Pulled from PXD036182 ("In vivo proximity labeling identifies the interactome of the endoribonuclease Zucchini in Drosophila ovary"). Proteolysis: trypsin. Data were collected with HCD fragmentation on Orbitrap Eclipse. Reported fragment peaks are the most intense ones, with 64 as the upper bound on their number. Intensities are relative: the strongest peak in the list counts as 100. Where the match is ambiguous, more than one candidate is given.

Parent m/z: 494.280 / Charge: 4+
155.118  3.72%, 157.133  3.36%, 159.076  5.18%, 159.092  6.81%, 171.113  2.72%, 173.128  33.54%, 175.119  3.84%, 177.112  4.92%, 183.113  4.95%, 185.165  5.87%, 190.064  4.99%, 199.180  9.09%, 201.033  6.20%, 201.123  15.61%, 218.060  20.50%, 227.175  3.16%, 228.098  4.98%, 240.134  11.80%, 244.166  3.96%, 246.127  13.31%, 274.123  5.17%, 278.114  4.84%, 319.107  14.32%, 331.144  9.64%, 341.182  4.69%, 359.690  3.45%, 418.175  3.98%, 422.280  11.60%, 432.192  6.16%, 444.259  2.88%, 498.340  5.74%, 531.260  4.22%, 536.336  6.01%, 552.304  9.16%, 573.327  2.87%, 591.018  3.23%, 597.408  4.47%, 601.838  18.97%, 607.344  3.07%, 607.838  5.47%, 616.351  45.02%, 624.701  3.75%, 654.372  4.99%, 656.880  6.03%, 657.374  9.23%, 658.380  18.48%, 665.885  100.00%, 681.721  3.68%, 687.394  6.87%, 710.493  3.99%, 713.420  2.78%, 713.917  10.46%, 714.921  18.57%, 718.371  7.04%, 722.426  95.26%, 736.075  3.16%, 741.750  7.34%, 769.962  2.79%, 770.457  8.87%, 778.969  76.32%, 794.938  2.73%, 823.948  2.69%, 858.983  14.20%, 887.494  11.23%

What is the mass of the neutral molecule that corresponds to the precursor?
1973.091 Da, calculated as (m/z − 1.00728) × 4.

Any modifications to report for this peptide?
Yes, the peptide carries carbamidomethylation on C4 and carbamidomethylation on C8.

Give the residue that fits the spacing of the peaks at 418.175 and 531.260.
Subtraction gives 113.085, which matches the residue mass of leucine or isoleucine (L/I) (113.084).

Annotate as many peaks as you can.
[(422.280, "y7++"), (536.336, "y9++"), (616.351, "y10++"), (665.885, "y11++"), (444.259, "y11+++"), (722.426, "y12++"), (778.969, "y13++"), (858.983, "y14++"), (887.494, "y15++"), (201.123, "b2"), (418.175, "b4"), (531.260, "b5"), (498.340, "y4-NH3"), (607.344, "y10-H2O++"), (607.838, "y10-NH3++"), (656.880, "y11-H2O++"), (657.374, "y11-NH3++"), (713.420, "y12-H2O++"), (713.917, "y12-NH3++"), (769.962, "y13-H2O++"), (770.457, "y13-NH3++"), (183.113, "b2-H2O"), (240.134, "b3-H2O"), (173.128, "a2"), (159.076, "internal TG"), (190.064, "internal GC(cam)-CO"), (199.180, "internal LI-CO"), (218.060, "internal GC(cam)"), (227.175, "internal LI"), (246.127, "internal C(cam)L-CO"), (274.123, "internal C(cam)L"), (319.107, "internal TGC(cam)"), (331.144, "internal GC(cam)L"), (432.192, "internal TGC(cam)L")]

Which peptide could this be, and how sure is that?
VTGC(cam)LIVC(cam)IDRATRLVK
Estimated confidence: 99%
Alternatives: none

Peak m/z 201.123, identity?
The peak at m/z 201.123 is the ion b2, which here means the first 2 residues (VT), charge 1+.

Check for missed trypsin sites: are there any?
After R11 and R14; 2 in total.